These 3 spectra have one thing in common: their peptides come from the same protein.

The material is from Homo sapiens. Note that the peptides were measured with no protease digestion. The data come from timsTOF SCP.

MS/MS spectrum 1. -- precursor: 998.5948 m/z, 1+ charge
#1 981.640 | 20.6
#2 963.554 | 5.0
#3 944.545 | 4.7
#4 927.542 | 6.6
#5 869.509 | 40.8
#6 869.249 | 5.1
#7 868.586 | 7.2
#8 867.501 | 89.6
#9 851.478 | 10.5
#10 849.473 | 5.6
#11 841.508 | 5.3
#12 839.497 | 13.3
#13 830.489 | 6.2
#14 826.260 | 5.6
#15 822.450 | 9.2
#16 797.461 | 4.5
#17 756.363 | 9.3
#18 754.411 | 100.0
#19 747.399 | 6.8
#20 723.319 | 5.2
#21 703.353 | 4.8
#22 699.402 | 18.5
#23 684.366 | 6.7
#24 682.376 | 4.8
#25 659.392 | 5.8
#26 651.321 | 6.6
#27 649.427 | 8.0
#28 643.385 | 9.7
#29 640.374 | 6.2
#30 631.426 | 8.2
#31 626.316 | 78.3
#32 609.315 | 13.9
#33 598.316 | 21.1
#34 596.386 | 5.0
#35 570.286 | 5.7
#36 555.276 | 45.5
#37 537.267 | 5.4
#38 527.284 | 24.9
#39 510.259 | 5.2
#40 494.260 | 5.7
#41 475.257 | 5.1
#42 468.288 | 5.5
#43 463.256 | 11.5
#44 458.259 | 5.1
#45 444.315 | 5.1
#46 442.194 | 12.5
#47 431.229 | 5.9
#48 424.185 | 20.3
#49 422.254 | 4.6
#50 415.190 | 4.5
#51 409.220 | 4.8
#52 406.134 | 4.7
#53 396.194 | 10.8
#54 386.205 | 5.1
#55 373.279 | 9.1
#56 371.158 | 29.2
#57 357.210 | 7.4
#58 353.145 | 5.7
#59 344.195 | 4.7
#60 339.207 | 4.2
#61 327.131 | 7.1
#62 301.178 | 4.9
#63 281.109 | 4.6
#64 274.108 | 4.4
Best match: APGTDLAKIL
Probability: 0.99
Identified fragments:
#1 981.640 | 20.6 = ?
#2 963.554 | 5.0 = ?
#3 944.545 | 4.7 = ?
#4 927.542 | 6.6 = y9
#5 869.509 | 40.8 = ?
#6 869.249 | 5.1 = ?
#7 868.586 | 7.2 = ?
#8 867.501 | 89.6 = b9
#9 851.478 | 10.5 = ?
#10 849.473 | 5.6 = b9-18
#11 841.508 | 5.3 = ?
#12 839.497 | 13.3 = a9
#13 830.489 | 6.2 = y8
#14 826.260 | 5.6 = ?
#15 822.450 | 9.2 = ?
#16 797.461 | 4.5 = ?
#17 756.363 | 9.3 = ?
#18 754.411 | 100.0 = b8
#19 747.399 | 6.8 = ?
#20 723.319 | 5.2 = ?
#21 703.353 | 4.8 = ?
#22 699.402 | 18.5 = ?
#23 684.366 | 6.7 = ?
#24 682.376 | 4.8 = ?
#25 659.392 | 5.8 = ?
#26 651.321 | 6.6 = ?
#27 649.427 | 8.0 = ?
#28 643.385 | 9.7 = ?
#29 640.374 | 6.2 = ?
#30 631.426 | 8.2 = ?
#31 626.316 | 78.3 = b7
#32 609.315 | 13.9 = ?
#33 598.316 | 21.1 = a7
#34 596.386 | 5.0 = ?
#35 570.286 | 5.7 = ?
#36 555.276 | 45.5 = b6
#37 537.267 | 5.4 = b6-18
#38 527.284 | 24.9 = a6
#39 510.259 | 5.2 = ?
#40 494.260 | 5.7 = ?
#41 475.257 | 5.1 = ?
#42 468.288 | 5.5 = ?
#43 463.256 | 11.5 = ?
#44 458.259 | 5.1 = ?
#45 444.315 | 5.1 = y4
#46 442.194 | 12.5 = b5
#47 431.229 | 5.9 = ?
#48 424.185 | 20.3 = b5-18
#49 422.254 | 4.6 = ?
#50 415.190 | 4.5 = ?
#51 409.220 | 4.8 = ?
#52 406.134 | 4.7 = ?
#53 396.194 | 10.8 = ?
#54 386.205 | 5.1 = ?
#55 373.279 | 9.1 = y3
#56 371.158 | 29.2 = int PGTD
#57 357.210 | 7.4 = ?
#58 353.145 | 5.7 = ?
#59 344.195 | 4.7 = ?
#60 339.207 | 4.2 = ?
#61 327.131 | 7.1 = ?
#62 301.178 | 4.9 = ?
#63 281.109 | 4.6 = ?
#64 274.108 | 4.4 = int GTD

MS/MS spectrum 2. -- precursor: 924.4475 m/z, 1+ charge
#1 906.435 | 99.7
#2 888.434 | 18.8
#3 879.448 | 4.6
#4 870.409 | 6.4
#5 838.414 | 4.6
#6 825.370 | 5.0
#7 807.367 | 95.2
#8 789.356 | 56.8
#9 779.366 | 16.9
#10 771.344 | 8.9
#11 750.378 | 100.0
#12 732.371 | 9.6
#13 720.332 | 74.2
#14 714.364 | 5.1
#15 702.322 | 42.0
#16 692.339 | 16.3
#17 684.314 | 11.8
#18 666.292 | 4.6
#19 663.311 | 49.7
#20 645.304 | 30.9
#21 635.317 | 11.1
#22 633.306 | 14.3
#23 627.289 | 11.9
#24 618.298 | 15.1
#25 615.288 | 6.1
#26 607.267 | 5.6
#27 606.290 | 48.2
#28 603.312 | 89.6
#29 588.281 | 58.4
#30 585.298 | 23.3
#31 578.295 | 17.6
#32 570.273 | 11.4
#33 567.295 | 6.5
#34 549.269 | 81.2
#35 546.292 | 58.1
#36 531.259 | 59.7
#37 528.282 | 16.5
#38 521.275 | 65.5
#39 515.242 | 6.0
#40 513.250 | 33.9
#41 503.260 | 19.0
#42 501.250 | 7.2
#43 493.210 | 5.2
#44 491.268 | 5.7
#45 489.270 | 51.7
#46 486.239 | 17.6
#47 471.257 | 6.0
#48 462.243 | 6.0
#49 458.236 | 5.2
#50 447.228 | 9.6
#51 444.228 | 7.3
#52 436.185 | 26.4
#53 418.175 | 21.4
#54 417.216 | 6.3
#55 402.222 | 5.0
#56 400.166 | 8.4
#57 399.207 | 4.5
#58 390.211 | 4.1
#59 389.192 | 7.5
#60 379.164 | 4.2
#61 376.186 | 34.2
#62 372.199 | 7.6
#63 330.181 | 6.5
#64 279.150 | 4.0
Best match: SSFGGLGGGSV
Probability: 0.99
Identified fragments:
#1 906.435 | 99.7 = parent-18
#2 888.434 | 18.8 = ?
#3 879.448 | 4.6 = ?
#4 870.409 | 6.4 = ?
#5 838.414 | 4.6 = ?
#6 825.370 | 5.0 = ?
#7 807.367 | 95.2 = b10
#8 789.356 | 56.8 = b10-18
#9 779.366 | 16.9 = a10
#10 771.344 | 8.9 = ?
#11 750.378 | 100.0 = y9
#12 732.371 | 9.6 = y9-18
#13 720.332 | 74.2 = b9
#14 714.364 | 5.1 = ?
#15 702.322 | 42.0 = b9-18
#16 692.339 | 16.3 = a9
#17 684.314 | 11.8 = ?
#18 666.292 | 4.6 = ?
#19 663.311 | 49.7 = b8
#20 645.304 | 30.9 = b8-18
#21 635.317 | 11.1 = a8
#22 633.306 | 14.3 = ?
#23 627.289 | 11.9 = ?
#24 618.298 | 15.1 = ?
#25 615.288 | 6.1 = ?
#26 607.267 | 5.6 = ?
#27 606.290 | 48.2 = b7
#28 603.312 | 89.6 = y8
#29 588.281 | 58.4 = b7-18
#30 585.298 | 23.3 = y8-18
#31 578.295 | 17.6 = a7
#32 570.273 | 11.4 = ?
#33 567.295 | 6.5 = ?
#34 549.269 | 81.2 = b6
#35 546.292 | 58.1 = y7
#36 531.259 | 59.7 = b6-18
#37 528.282 | 16.5 = y7-18
#38 521.275 | 65.5 = a6
#39 515.242 | 6.0 = ?
#40 513.250 | 33.9 = ?
#41 503.260 | 19.0 = ?
#42 501.250 | 7.2 = ?
#43 493.210 | 5.2 = ?
#44 491.268 | 5.7 = ?
#45 489.270 | 51.7 = y6
#46 486.239 | 17.6 = ?
#47 471.257 | 6.0 = y6-18
#48 462.243 | 6.0 = ?
#49 458.236 | 5.2 = ?
#50 447.228 | 9.6 = ?
#51 444.228 | 7.3 = ?
#52 436.185 | 26.4 = b5
#53 418.175 | 21.4 = b5-18
#54 417.216 | 6.3 = ?
#55 402.222 | 5.0 = ?
#56 400.166 | 8.4 = ?
#57 399.207 | 4.5 = ?
#58 390.211 | 4.1 = ?
#59 389.192 | 7.5 = ?
#60 379.164 | 4.2 = b4
#61 376.186 | 34.2 = y5
#62 372.199 | 7.6 = ?
#63 330.181 | 6.5 = ?
#64 279.150 | 4.0 = ?

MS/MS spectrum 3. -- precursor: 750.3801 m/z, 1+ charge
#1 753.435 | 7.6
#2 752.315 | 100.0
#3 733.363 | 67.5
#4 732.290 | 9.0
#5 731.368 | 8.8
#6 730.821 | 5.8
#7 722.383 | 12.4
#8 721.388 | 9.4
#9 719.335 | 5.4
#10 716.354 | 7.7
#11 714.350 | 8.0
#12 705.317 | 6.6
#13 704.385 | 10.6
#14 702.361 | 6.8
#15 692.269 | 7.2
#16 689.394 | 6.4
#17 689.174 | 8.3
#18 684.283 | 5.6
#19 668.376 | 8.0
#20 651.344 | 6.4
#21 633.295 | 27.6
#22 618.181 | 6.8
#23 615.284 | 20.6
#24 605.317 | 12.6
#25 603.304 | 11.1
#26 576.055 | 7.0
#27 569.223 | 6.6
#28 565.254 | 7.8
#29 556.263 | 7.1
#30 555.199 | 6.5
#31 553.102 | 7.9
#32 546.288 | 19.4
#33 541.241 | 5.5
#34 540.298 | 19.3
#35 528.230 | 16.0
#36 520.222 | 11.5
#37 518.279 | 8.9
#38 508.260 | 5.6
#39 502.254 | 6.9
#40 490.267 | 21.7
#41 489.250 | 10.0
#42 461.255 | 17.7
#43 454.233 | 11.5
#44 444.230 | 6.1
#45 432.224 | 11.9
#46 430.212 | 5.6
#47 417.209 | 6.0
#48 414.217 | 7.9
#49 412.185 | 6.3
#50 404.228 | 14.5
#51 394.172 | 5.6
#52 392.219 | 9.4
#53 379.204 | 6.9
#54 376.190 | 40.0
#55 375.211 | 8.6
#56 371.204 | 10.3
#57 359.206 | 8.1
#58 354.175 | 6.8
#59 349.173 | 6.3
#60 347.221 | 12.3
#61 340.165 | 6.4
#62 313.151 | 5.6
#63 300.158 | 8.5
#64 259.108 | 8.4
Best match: FGGLGGGSV
Probability: 0.95
Identified fragments:
#1 753.435 | 7.6 = ?
#2 752.315 | 100.0 = ?
#3 733.363 | 67.5 = parent-17
#4 732.290 | 9.0 = ?
#5 731.368 | 8.8 = ?
#6 730.821 | 5.8 = ?
#7 722.383 | 12.4 = ?
#8 721.388 | 9.4 = ?
#9 719.335 | 5.4 = ?
#10 716.354 | 7.7 = ?
#11 714.350 | 8.0 = ?
#12 705.317 | 6.6 = ?
#13 704.385 | 10.6 = ?
#14 702.361 | 6.8 = ?
#15 692.269 | 7.2 = ?
#16 689.394 | 6.4 = ?
#17 689.174 | 8.3 = ?
#18 684.283 | 5.6 = ?
#19 668.376 | 8.0 = ?
#20 651.344 | 6.4 = ?
#21 633.295 | 27.6 = b8
#22 618.181 | 6.8 = ?
#23 615.284 | 20.6 = b8-18
#24 605.317 | 12.6 = a8
#25 603.304 | 11.1 = y8
#26 576.055 | 7.0 = ?
#27 569.223 | 6.6 = ?
#28 565.254 | 7.8 = ?
#29 556.263 | 7.1 = ?
#30 555.199 | 6.5 = ?
#31 553.102 | 7.9 = ?
#32 546.288 | 19.4 = b7
#33 541.241 | 5.5 = ?
#34 540.298 | 19.3 = ?
#35 528.230 | 16.0 = ?
#36 520.222 | 11.5 = ?
#37 518.279 | 8.9 = a7
#38 508.260 | 5.6 = ?
#39 502.254 | 6.9 = ?
#40 490.267 | 21.7 = ?
#41 489.250 | 10.0 = b6
#42 461.255 | 17.7 = a6
#43 454.233 | 11.5 = ?
#44 444.230 | 6.1 = ?
#45 432.224 | 11.9 = b5
#46 430.212 | 5.6 = ?
#47 417.209 | 6.0 = ?
#48 414.217 | 7.9 = b5-18
#49 412.185 | 6.3 = ?
#50 404.228 | 14.5 = a5
#51 394.172 | 5.6 = ?
#52 392.219 | 9.4 = ?
#53 379.204 | 6.9 = ?
#54 376.190 | 40.0 = y5
#55 375.211 | 8.6 = b4
#56 371.204 | 10.3 = ?
#57 359.206 | 8.1 = ?
#58 354.175 | 6.8 = ?
#59 349.173 | 6.3 = ?
#60 347.221 | 12.3 = ?
#61 340.165 | 6.4 = ?
#62 313.151 | 5.6 = ?
#63 300.158 | 8.5 = ?
#64 259.108 | 8.4 = int GGGS

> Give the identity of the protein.
Keratin, type I cytoskeletal 19 (KRT19, P08727).

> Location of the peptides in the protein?
SSFGGLGGGSV (13-23), FGGLGGGSV (15-23), APGTDLAKIL (240-249).

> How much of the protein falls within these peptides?
The coverage comes to 21 of 400 residues, or 5%.